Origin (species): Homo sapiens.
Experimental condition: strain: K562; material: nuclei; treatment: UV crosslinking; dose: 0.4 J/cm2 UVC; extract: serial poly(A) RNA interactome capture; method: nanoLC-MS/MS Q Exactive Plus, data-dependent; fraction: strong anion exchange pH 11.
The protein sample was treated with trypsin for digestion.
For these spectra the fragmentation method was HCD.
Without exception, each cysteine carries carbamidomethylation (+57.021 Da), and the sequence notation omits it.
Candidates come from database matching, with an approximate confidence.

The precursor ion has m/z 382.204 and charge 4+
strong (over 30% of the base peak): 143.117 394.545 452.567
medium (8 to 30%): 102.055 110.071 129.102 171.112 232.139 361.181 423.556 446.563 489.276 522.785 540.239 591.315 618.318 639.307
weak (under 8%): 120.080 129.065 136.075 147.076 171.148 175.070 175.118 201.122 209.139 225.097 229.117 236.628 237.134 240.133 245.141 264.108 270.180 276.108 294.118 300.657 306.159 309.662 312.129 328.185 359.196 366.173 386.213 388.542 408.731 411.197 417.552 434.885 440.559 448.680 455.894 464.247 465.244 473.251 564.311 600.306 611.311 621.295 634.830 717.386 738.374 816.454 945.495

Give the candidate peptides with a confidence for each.
GLSSHVEVVEKEGR
Reliability: 99%
Lower-ranked matches: none

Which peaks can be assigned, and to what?
- a2, 143.117
- y12+++, 452.567
- y10+++, 394.545
- y3, 361.181
- y5, 618.318
- b2, 171.112
- y4, 489.276
- y9++, 522.785
- y11+++, 423.556
- H immonium, 110.071
- y2, 232.139
- E immonium, 102.055
- y10++, 591.315
- int SSH, 312.129
- int SS-CO, 147.076
- y8++, 473.251
- y5-H2O++, 300.657
- int VE, 229.117
- y4++, 245.141
- y6, 717.386
- y7++, 408.731
- b3-H2O, 240.133
- y6++, 359.196
- int SS, 175.070
- int LS, 201.122
- int SSH-H2O, 294.118
- int HV, 237.134
- int SSHV, 411.197
- y8-H2O++, 464.247
- y1, 175.118
- y5++, 309.662
- int HV-CO, 209.139
- int SH, 225.097
- y8, 945.495
- int HVEV, 465.244
- y4-NH3++, 236.628
- y5-H2O, 600.306
- y7, 816.454
- int HVE, 366.173
- y11++, 634.830
- int VEV, 328.185